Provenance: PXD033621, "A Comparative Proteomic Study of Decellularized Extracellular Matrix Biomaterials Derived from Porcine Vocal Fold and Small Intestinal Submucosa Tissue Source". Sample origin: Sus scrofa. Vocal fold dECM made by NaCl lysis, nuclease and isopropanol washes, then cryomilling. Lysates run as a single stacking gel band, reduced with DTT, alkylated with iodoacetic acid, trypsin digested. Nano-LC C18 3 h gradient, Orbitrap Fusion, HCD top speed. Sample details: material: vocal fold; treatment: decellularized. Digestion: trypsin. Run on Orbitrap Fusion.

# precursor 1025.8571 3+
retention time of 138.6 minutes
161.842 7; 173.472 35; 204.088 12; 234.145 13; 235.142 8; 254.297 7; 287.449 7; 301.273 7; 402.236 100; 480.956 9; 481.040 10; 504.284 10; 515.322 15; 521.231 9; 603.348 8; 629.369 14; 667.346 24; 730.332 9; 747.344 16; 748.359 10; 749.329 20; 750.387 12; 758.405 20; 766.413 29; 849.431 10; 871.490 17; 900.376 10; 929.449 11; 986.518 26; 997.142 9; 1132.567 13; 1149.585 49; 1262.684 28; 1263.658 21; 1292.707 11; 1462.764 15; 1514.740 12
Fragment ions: 234.15 -> y2, 402.24 -> y4, 515.32 -> y5, 629.37 -> y6, 758.41 -> y7, 871.49 -> y8, 986.52 -> y9, 1149.59 -> y10, 1262.68 -> y11, 1462.76 -> y13, 667.35 -> b6, 766.41 -> b7, 1514.74 -> b14, 1132.57 -> y10-NH3, 235.14 -> a2
Candidates:
  VYGSFLVTPESGYNVSLLYDLENLPASK - 90%
PTMs: none | Monoisotopic mass: 3074.5488 Da | Precursor mass error: +0.2 ppm | Explained intensity: 60% | Backbone bonds with an ion: 13 of 27 | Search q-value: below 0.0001 | Measured neutral mass: 3074.549 Da | Residues the ladder does not order: V1-L6, T8-N14, S16-L17, P25-A26, S27-K28